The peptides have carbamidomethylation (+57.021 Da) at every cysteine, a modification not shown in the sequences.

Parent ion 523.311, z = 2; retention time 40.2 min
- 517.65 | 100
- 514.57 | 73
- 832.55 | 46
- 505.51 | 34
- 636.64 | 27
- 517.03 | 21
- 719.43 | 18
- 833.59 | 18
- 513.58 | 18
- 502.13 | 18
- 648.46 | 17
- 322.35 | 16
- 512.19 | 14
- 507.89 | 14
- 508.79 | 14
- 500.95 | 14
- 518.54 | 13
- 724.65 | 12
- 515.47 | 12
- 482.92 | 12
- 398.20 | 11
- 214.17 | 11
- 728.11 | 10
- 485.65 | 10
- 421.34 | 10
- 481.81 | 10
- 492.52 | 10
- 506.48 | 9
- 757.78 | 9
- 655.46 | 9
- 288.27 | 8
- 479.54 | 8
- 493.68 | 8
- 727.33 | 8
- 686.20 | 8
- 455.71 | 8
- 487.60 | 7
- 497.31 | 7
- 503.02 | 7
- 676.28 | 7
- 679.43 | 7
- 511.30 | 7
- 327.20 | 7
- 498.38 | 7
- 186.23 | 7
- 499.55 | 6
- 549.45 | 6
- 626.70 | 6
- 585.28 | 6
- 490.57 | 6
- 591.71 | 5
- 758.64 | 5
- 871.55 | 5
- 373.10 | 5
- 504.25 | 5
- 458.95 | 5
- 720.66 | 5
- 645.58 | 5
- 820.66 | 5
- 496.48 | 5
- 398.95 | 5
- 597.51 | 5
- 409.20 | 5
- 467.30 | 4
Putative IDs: {"NVLAVQVFR": "very high"}
Mods: none
Formula: C48H80N14O12
Monoisotopic mass: 1044.6080 Da
Bonds covered: 7 of 8
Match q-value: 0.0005
Order not shown by the fragments: N1-V2
Peak annotations: 186.23 is a(2) | 214.17 is b(2) | 322.35 is y(2) | 327.20 is b(3) | 398.20 is b(4) | 421.34 is y(3) | 497.31 is b(5) | 514.57 is precursor-H2O 2+ | 549.45 is y(4) | 648.46 is y(5) | 719.43 is y(6) | 832.55 is y(7) | 833.59 is y(7) 13C | 871.55 is b(8)

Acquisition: Sample conditions: organism: Glycine max. Enzyme: trypsin. Instrument of acquisition: LTQ Orbitrap. Expect fragment mass errors of up to 0.5 m/z.